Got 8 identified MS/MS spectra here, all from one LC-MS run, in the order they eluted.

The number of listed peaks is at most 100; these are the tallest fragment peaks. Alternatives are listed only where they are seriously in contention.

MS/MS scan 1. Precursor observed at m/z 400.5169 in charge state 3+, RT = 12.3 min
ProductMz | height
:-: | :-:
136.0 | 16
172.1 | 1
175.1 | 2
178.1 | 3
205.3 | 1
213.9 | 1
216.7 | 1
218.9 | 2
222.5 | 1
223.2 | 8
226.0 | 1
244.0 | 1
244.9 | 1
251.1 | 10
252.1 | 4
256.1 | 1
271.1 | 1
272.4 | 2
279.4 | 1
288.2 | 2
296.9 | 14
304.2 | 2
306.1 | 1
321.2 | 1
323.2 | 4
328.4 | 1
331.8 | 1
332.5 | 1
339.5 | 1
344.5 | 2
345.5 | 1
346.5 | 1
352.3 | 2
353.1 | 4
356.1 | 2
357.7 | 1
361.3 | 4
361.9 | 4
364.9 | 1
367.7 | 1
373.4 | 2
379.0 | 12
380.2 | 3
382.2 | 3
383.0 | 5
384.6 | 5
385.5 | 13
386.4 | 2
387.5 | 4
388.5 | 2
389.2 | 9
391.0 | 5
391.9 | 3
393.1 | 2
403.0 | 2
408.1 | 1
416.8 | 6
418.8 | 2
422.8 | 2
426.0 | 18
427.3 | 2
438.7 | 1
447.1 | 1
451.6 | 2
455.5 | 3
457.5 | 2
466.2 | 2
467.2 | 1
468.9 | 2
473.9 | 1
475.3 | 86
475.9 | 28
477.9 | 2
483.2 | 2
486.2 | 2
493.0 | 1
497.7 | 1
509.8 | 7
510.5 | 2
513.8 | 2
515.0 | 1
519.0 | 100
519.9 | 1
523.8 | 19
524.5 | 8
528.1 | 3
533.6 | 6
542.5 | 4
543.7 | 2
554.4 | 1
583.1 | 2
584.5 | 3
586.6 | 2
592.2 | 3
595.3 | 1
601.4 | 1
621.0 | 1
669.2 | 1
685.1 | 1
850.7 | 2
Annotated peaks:
| m/z | ion |
|---|---|
| 304.2 | y2 |
| 592.2 | y4 |
| 296.9 | y4^2 |
| 361.3 | y5^2 |
| 426.0 | y6^2 |
| 475.3 | y7^2 |
| 519.0 | y8^2 |
| 251.1 | b2 |
| 384.6 | b6^2 |
| 223.2 | a2 |
| 136.0 | Imm-Y |
Putative peptide: YSVEEC[Carbamidomethyl]KER
Conf.: almost certain, 99%
PTMs: carbamidomethylation on C6; Calculated mass: 1198.5288 Da; Cleavages seen: 7 of 8; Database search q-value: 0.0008; From protein: DNA-directed RNA polymerase subunit beta (rpoB, A0A1F2PEM3)

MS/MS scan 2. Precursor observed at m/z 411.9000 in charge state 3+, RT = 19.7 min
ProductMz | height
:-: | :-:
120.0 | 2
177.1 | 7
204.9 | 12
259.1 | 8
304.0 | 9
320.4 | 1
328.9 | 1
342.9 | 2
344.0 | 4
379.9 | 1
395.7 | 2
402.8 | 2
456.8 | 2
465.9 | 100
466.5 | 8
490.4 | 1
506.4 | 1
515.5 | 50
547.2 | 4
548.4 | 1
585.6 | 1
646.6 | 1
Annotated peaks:
| m/z | ion |
|---|---|
| 465.9 | y8^2 |
| 515.5 | y9^2 |
| 204.9 | b2 |
| 304.0 | b3 |
| 456.8 | y8-H2O^2 |
| 177.1 | a2 |
Putative peptide: GFVPTKQDITK
Conf.: highly likely, 90%
PTMs: none; Calculated mass: 1232.6765 Da; Cleavages seen: 2 of 10; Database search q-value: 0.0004; From protein: D-methionine-binding lipoprotein MetQ (metQ, A0A136WEB0)

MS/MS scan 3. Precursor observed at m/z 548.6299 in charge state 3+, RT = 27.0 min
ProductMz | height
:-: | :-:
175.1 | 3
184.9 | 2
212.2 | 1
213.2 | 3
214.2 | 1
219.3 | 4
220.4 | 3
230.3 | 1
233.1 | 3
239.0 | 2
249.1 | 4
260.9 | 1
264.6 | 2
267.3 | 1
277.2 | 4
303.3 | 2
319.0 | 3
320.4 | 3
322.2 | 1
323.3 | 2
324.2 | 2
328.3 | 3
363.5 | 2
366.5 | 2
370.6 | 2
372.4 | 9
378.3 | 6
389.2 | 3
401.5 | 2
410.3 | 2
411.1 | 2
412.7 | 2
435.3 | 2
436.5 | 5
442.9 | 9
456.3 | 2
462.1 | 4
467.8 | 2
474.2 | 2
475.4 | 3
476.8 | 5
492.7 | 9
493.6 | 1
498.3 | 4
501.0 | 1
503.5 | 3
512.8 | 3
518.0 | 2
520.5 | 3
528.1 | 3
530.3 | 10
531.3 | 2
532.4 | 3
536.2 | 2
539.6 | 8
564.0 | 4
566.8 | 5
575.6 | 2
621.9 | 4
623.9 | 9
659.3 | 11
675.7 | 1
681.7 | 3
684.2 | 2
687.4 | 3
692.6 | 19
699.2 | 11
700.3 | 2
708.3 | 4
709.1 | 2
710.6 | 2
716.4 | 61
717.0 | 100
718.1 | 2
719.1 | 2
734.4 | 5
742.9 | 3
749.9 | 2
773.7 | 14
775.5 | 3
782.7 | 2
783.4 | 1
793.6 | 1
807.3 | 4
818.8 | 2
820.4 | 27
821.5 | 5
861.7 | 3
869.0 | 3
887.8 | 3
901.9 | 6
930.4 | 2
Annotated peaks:
| m/z | ion |
|---|---|
| 372.4 | y7^2 |
| 492.7 | y9^2 |
| 659.3 | y12^2 |
| 716.4 | y13^2 |
| 213.2 | b2 |
Putative peptide: VIDANFLKPQDGQAK
Conf.: highly likely, 85%
Runners-up: other (less likely, 15%)
PTMs: none; Calculated mass: 1642.8679 Da; Cleavages seen: 4 of 14; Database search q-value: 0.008

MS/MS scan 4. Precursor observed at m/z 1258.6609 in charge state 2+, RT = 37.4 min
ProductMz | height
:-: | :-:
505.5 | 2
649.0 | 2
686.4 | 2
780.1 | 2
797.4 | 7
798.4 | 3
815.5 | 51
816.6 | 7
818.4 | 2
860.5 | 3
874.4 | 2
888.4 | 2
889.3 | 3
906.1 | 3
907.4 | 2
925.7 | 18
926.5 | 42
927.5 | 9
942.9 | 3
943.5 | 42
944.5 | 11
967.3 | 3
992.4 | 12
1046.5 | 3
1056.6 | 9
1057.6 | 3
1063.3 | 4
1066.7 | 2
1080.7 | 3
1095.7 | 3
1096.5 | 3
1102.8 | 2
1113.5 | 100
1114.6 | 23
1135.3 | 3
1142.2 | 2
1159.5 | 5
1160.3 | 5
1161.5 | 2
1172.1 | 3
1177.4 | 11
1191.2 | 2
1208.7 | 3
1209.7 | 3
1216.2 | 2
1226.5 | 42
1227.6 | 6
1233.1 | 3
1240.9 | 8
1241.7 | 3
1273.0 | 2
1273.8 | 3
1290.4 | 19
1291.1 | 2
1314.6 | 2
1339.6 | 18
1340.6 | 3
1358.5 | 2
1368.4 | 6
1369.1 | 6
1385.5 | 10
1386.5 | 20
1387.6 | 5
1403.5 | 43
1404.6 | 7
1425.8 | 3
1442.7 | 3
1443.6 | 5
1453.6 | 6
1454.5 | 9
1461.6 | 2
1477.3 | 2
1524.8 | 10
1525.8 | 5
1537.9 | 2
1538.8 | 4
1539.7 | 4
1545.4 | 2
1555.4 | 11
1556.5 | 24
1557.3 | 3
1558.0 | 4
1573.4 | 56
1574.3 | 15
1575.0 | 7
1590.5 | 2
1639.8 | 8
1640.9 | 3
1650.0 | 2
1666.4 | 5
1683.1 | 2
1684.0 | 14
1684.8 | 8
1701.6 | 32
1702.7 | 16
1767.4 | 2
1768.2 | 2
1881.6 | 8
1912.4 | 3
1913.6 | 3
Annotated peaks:
| m/z | ion |
|---|---|
| 815.5 | y8 |
| 943.5 | y9 |
| 1056.6 | y10 |
| 1113.5 | y11 |
| 1226.5 | y12 |
| 1339.6 | y13 |
| 1453.6 | y14 |
| 1524.8 | y15 |
| 1639.8 | y16 |
| 992.4 | b9 |
| 1063.3 | b10 |
| 1177.4 | b11 |
| 1290.4 | b12 |
| 1403.5 | b13 |
| 1573.4 | b15 |
| 1701.6 | b16 |
| 797.4 | y8-H2O |
| 1096.5 | y11-NH3 |
| 1159.5 | b11-H2O |
| 1160.3 | b11-NH3 |
| 1385.5 | b13-H2O |
| 1386.5 | b13-NH3 |
| 1442.7 | b14-H2O |
| 1443.6 | b14-NH3 |
| 1556.5 | b15-NH3 |
| 1684.8 | b16-NH3 |
| 816.6 | y8 13C |
| 944.5 | y9 13C |
| 1057.6 | y10 13C |
| 1114.6 | y11 13C |
| 1227.6 | y12 13C |
| 1340.6 | y13 13C |
| 1387.6 | b13-NH3 13C |
| 1404.6 | b13 13C |
| 1525.8 | y15 13C |
| 1574.3 | b15 13C |
| 1640.9 | y16 13C |
| 1702.7 | b16 13C |
Putative peptide: VGLDSYNQDANIIGIQPNGSTVIK
Conf.: almost certain, 99%
PTMs: none; Calculated mass: 2515.2918 Da; Cleavages seen: 9 of 23; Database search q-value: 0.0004; From protein: Cellulosome-anchoring protein (ancA_4, A0A136WF80)

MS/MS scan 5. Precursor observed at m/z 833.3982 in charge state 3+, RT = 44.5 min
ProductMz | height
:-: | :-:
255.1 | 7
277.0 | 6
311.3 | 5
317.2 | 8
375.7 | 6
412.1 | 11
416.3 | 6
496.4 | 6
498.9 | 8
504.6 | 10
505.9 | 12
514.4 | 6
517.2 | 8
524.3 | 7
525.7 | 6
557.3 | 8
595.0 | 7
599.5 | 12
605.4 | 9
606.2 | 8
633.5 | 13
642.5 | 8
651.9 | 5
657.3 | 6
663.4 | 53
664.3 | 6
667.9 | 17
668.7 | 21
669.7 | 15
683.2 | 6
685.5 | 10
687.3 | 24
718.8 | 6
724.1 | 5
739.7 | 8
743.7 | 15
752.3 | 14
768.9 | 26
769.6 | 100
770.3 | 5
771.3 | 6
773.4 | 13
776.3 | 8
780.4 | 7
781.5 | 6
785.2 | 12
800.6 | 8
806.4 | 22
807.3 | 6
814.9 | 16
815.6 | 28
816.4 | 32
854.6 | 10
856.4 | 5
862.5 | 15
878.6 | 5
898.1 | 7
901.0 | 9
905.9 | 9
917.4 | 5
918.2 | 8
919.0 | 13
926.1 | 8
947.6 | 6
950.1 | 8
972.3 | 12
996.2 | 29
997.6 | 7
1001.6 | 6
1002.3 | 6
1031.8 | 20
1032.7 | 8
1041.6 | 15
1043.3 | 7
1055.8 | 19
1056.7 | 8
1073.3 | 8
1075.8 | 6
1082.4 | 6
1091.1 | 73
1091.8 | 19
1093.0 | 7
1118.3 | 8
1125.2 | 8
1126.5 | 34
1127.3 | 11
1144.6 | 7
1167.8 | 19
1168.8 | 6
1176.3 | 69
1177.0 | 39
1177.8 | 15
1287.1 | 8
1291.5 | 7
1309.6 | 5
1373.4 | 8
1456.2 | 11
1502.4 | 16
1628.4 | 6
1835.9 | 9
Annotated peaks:
| m/z | ion |
|---|---|
| 317.2 | y3 |
| 663.4 | y7 |
| 776.3 | y8 |
| 996.2 | y10 |
| 1125.2 | y11 |
| 412.1 | b4 |
| 1073.3 | b10 |
| 1373.4 | b13 |
| 687.3 | b13^2 |
| 1502.4 | b14 |
| 1835.9 | b17 |
| 918.2 | b17^2 |
| 1055.8 | b20^2 |
| 1091.1 | b21^2 |
| 1126.5 | b22^2 |
| 1176.3 | b23^2 |
| 1082.4 | b21-H2O^2 |
| 664.3 | y7 13C |
Putative peptide: GPAWANSLFEDNAEYGLGM[Oxidation]AAAVK
Conf.: highly likely, 90%
PTMs: oxidation on M19; Calculated mass: 2497.1584 Da; Cleavages seen: 10 of 23; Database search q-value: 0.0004; From protein: Pyruvate:ferredoxin oxidoreductase (nifJ_3, A0A136WEC6)

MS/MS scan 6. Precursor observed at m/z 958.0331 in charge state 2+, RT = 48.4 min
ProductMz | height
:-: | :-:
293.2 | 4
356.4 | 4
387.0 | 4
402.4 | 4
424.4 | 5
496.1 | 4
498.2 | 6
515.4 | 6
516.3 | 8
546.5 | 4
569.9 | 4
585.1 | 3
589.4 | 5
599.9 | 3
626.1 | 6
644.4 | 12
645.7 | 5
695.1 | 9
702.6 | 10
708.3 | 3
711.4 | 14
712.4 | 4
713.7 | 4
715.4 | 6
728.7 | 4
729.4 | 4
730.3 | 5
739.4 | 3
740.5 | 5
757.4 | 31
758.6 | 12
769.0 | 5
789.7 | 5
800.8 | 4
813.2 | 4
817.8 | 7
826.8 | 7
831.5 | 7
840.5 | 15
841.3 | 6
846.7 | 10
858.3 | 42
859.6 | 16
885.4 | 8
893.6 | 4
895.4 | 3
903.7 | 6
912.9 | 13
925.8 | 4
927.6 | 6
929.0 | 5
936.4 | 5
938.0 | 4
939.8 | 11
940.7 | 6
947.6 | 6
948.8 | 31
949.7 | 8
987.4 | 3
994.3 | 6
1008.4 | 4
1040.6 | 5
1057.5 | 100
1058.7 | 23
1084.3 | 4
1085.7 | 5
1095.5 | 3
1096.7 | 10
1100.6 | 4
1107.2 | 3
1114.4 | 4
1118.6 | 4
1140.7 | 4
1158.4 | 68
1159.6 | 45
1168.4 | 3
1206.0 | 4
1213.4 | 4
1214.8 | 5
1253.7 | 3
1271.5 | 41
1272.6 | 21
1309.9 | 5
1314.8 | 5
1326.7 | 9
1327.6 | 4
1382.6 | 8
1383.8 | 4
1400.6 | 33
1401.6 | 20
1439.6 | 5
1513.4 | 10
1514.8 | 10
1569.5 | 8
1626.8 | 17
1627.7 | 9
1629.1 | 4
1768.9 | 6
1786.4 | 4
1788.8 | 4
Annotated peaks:
| m/z | ion |
|---|---|
| 589.4 | y5 |
| 702.6 | y6 |
| 831.5 | y7 |
| 1057.5 | y9 |
| 1158.4 | y10 |
| 1271.5 | y11 |
| 1400.6 | y12 |
| 1626.8 | y14 |
| 644.4 | b5 |
| 757.4 | b6 |
| 858.3 | b7 |
| 1084.3 | b9 |
| 1213.4 | b10 |
| 1326.7 | b11 |
| 1439.6 | b12 |
| 1382.6 | y12-H2O |
| 498.2 | b4-NH3 |
| 626.1 | b5-H2O |
| 739.4 | b6-H2O |
| 740.5 | b6-NH3 |
| 840.5 | b7-H2O |
| 729.4 | a6 |
| 948.8 | precursor-H2O^2 |
| 1058.7 | y9 13C |
| 1272.6 | y11 13C |
| 1327.6 | b11 13C |
| 1383.8 | y12-H2O 13C |
| 1401.6 | y12 13C |
| 1627.7 | y14 13C |
Putative peptide: KC[Carbamidomethyl]LLELTPEEIIETVK
Conf.: almost certain, 99%
PTMs: carbamidomethylation on C2; Calculated mass: 1914.0384 Da; Cleavages seen: 9 of 15; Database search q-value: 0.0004; From protein: NADH-quinone oxidoreductase subunit NuoF (FXB42_01830, A0A5D0WX77)

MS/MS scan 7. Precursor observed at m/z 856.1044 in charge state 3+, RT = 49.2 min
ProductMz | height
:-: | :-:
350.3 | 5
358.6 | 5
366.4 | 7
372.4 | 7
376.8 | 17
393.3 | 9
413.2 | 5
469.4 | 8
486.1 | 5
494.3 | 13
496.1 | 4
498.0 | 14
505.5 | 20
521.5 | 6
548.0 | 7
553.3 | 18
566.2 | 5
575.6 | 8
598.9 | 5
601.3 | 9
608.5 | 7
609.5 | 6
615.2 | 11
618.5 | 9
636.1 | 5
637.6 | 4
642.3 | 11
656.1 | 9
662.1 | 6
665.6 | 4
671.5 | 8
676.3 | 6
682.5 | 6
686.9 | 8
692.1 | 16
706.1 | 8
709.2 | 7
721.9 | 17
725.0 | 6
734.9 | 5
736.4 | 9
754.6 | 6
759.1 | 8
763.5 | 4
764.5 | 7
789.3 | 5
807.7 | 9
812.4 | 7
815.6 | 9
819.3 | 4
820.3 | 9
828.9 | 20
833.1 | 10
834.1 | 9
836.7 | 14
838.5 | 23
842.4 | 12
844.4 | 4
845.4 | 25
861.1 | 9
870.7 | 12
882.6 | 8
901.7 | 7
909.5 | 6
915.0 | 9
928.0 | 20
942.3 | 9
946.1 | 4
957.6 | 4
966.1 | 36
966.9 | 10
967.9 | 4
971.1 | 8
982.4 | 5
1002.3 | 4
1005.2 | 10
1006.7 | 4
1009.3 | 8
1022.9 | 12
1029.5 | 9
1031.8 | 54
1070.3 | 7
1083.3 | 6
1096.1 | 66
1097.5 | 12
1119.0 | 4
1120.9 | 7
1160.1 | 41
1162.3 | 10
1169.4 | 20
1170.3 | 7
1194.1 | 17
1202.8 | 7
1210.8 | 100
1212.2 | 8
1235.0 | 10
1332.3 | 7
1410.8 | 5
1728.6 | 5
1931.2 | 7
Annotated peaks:
| m/z | ion |
|---|---|
| 636.1 | y5 |
| 1169.4 | y21^2 |
| 496.1 | b5 |
| 845.4 | b16^2 |
| 909.5 | b17^2 |
| 966.1 | b18^2 |
| 1031.8 | b19^2 |
| 1096.1 | b20^2 |
| 1160.1 | b21^2 |
| 1210.8 | b22^2 |
| 836.7 | b16-H2O^2 |
| 838.5 | a9 |
Putative peptide: NNPGILISGHDLTDLEQLMEQTK
Conf.: almost certain, 99%
PTMs: none; Calculated mass: 2565.2745 Da; Cleavages seen: 9 of 22; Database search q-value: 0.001; From protein: Hydroxylamine reductase (hcp_2, A0A136WGP4)

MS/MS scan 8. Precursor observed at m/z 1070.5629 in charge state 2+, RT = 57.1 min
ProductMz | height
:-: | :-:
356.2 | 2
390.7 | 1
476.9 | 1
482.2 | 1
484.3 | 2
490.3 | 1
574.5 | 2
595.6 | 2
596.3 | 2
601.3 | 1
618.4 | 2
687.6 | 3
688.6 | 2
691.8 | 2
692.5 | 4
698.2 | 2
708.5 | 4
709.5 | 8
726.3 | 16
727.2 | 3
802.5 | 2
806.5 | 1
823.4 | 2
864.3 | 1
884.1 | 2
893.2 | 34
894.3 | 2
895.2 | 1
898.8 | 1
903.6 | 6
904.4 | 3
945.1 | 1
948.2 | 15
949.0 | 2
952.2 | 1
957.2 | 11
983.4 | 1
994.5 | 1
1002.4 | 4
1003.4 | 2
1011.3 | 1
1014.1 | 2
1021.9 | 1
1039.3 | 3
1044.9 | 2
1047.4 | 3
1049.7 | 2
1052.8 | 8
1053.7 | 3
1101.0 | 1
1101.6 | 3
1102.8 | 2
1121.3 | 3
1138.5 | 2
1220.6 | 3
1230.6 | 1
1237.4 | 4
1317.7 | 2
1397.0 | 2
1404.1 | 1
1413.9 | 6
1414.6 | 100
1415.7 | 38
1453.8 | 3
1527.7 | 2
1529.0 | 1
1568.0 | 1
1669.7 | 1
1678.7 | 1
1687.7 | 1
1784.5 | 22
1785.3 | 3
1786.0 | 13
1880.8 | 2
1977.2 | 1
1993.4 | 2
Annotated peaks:
| m/z | ion |
|---|---|
| 687.6 | y6 |
| 802.5 | y7 |
| 903.6 | y8 |
| 1002.4 | y9 |
| 1101.6 | y10 |
| 1414.6 | y13 |
| 1527.7 | y14 |
| 1784.5 | y16 |
| 893.2 | y16^2 |
| 957.2 | y17^2 |
| 726.3 | b6 |
| 823.4 | b7 |
| 1039.3 | b9 |
| 1138.5 | b10 |
| 1237.4 | b11 |
| 1453.8 | b13 |
| 1880.8 | b17 |
| 884.1 | y16-H2O^2 |
| 948.2 | y17-H2O^2 |
| 596.3 | b5-NH3 |
| 709.5 | b6-NH3 |
| 1220.6 | b11-NH3 |
| 688.6 | y6 13C |
| 727.2 | b6 13C |
| 904.4 | y8 13C |
| 1003.4 | y9 13C |
| 1102.8 | y10 13C |
| 1415.7 | y13 13C |
| 1785.3 | y16 13C |
Putative peptide: LNQPC[Carbamidomethyl]IPSEVVTDIENALK
Conf.: highly likely, 90%
PTMs: carbamidomethylation on C5; Calculated mass: 2139.0882 Da; Cleavages seen: 11 of 18; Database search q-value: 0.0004; From protein: Multifunctional fusion protein (carB, A0A136WI45)

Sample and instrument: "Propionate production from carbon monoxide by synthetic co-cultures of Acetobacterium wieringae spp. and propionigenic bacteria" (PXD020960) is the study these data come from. Organisms in this study: Acetobacterium wieringae and Anaerotignum neopropionicum DSM 3847. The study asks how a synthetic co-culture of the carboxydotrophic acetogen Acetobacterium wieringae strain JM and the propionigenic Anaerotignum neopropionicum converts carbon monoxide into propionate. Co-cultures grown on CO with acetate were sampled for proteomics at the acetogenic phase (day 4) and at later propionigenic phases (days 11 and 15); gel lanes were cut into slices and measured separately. Experimental condition: strain: Acetobacterium wieringae strain JM + Anaerotignum neopropionicum DSM 3847; material: cell pellet; treatment: carbon monoxide with 20 mM acetate; medium: basal medium with 1 mM formate, 0.1 g/L yeast extract, 20 mM acetate, CO/N2/CO2 (50:30:20) headspace; time: day 15; extract: SDS lysate, in-gel trypsin digest; fraction: gel slice 1. Proteolytic enzyme: trypsin. Instrument: LTQ Orbitrap (fragmentation by CID). Fragment m/z values are accurate only to about 0.5.